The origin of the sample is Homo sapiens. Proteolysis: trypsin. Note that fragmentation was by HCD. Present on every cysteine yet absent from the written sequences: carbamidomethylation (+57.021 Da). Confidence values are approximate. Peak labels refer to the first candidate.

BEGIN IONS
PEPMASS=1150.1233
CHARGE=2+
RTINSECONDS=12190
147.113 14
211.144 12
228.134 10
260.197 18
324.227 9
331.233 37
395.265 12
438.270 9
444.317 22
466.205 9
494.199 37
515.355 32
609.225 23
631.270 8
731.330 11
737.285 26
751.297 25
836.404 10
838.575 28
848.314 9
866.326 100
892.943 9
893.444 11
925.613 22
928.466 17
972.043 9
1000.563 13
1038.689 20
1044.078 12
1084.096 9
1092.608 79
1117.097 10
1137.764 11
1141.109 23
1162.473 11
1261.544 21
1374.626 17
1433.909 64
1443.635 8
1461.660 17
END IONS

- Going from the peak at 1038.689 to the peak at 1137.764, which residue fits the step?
  The step is 99.075; valine (V) has residue mass 99.068 and matches it.

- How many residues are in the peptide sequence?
  A total of 22 residues.

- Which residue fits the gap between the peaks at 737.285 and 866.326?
  Observed difference: 129.041. Matching residue: glutamate (E). Residue mass: 129.043.

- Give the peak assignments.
  147.113 (y(1)); 260.197 (y(2)); 331.233 (y(3)); 444.317 (y(4)); 515.355 (y(5)); 838.575 (y(8)); 925.613 (y(9)); 1038.689 (y(10)); 1137.764 (y(11)); 1433.909 (y(14)); 972.043 (y(18)^2); 1000.563 (y(19)^2); 1044.078 (y(20)^2); 1092.608 (y(21)^2); 494.199 (b(5)); 609.225 (b(6)); 737.285 (b(7)); 866.326 (b(8)); 1162.473 (b(11)); 1261.544 (b(12)); 631.270 (b(12)^2); 1374.626 (b(13)); 1461.660 (b(14)); 731.330 (b(14)^2); 836.404 (b(16)^2); 892.943 (b(17)^2); 928.466 (b(18)^2); 1084.096 (y(21)-NH3^2); 848.314 (b(8)-H2O); 466.205 (a(5)); 1141.109 (parent-H2O^2); 211.144 (int(PL)); 324.227 (int(PLI)); 395.265 (int(PLIA)); 893.444 (b(17)^2 M+1)

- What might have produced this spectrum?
  DPSGHDQEPQAVLSPLIAIALK
Confidence: 99%

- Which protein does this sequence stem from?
  Phosphoglucomutase-like protein 5 (PGM5, Q15124), residues 529 to 550.

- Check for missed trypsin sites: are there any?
  The peptide contains none.